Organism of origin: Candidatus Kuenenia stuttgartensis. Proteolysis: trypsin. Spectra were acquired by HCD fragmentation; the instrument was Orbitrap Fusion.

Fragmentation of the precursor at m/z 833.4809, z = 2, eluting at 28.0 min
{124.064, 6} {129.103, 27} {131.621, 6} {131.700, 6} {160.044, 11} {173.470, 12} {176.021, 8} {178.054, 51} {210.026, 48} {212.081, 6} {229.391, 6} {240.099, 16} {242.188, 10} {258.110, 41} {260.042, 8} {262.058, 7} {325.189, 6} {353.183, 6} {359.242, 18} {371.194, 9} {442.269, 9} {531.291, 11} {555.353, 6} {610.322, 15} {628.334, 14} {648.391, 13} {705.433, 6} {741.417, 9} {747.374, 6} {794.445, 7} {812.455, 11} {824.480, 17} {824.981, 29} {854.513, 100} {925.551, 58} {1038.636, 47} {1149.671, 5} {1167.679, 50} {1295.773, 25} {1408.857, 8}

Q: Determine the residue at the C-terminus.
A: R, that is, arginine.

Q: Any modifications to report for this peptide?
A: None.

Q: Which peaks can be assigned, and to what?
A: 854.513 = y8, 925.551 = y9, 1167.679 = y11, 1038.636 = y10, 258.110 = b2, 824.981 = prec-H2O++ isotope, 1295.773 = y12, 359.242 = y3, 824.480 = prec-H2O++, 240.099 = b2-H2O, 610.322 = b5-H2O, 628.334 = b5, 648.391 = y12++, 531.291 = y5, 812.455 = b7, 242.188 = internal IK, 371.194 = b3, 741.417 = b6, 442.269 = internal KELA, 1408.857 = y13, 794.445 = b7-H2O, 353.183 = b3-H2O, 1149.671 = y11-H2O

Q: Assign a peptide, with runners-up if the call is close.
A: EQIKELAPLIGDIAR (prob. 0.99)